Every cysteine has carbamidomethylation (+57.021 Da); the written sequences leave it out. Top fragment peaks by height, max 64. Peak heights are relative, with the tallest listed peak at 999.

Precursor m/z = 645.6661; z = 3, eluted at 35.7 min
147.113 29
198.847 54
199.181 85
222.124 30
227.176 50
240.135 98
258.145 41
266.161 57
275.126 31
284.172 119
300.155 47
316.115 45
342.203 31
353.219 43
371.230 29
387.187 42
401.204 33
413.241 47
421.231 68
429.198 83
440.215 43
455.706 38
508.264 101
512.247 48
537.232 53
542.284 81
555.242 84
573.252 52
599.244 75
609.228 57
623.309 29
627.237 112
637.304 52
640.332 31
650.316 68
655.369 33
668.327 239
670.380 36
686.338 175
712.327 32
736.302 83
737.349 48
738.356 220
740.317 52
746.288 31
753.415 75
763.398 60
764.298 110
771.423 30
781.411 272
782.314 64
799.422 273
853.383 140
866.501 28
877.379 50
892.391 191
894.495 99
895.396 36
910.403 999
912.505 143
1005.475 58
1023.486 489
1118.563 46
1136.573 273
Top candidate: EKEADLILIGDTESHHK, probability 0.99
Intensity explained: 78% | Backbone bonds with an ion: 14 of 16 | Observed mass: 1933.976 Da | Order not shown by the fragments: E1-K2, A4-D5
Peak labels:
147.113 29 y1
198.847 54 n/a
199.181 85 internal-LI-CO
222.124 30 n/a
227.176 50 internal-LI
240.135 98 b2-H2O
258.145 41 b2
266.161 57 y2-H2O
275.126 31 internal-HH
284.172 119 y2
300.155 47 internal-ADL
316.115 45 internal-EAD
342.203 31 internal-DLI
353.219 43 n/a
371.230 29 n/a
387.187 42 b3
401.204 33 n/a
413.241 47 internal-ADLI
421.231 68 y3
429.198 83 internal-EADL
440.215 43 b4-H2O
455.706 38 y8^2
508.264 101 y4
512.247 48 y9^2
537.232 53 n/a
542.284 81 n/a
555.242 84 b5-H2O
573.252 52 b5
599.244 75 n/a
609.228 57 n/a
623.309 29 n/a
627.237 112 n/a
637.304 52 y5
640.332 31 n/a
650.316 68 n/a
655.369 33 n/a
668.327 239 b6-H2O
670.380 36 n/a
686.338 175 b6
712.327 32 n/a
736.302 83 n/a
737.349 48 n/a
738.356 220 y6
740.317 52 n/a
746.288 31 n/a
753.415 75 n/a
763.398 60 n/a
764.298 110 n/a
771.423 30 a7
781.411 272 b7-H2O
782.314 64 n/a
799.422 273 b7
853.383 140 y7
866.501 28 n/a
877.379 50 n/a
892.391 191 y8-H2O
894.495 99 b8-H2O
895.396 36 n/a
910.403 999 y8
912.505 143 b8
1005.475 58 y9-H2O
1023.486 489 y9
1118.563 46 y10-H2O
1136.573 273 y10

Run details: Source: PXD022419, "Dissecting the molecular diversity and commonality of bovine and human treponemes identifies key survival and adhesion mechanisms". Sample details: organism: Treponema phagedenis; material: cell pellet. Digest: trypsin. Acquisition was done on Q Exactive.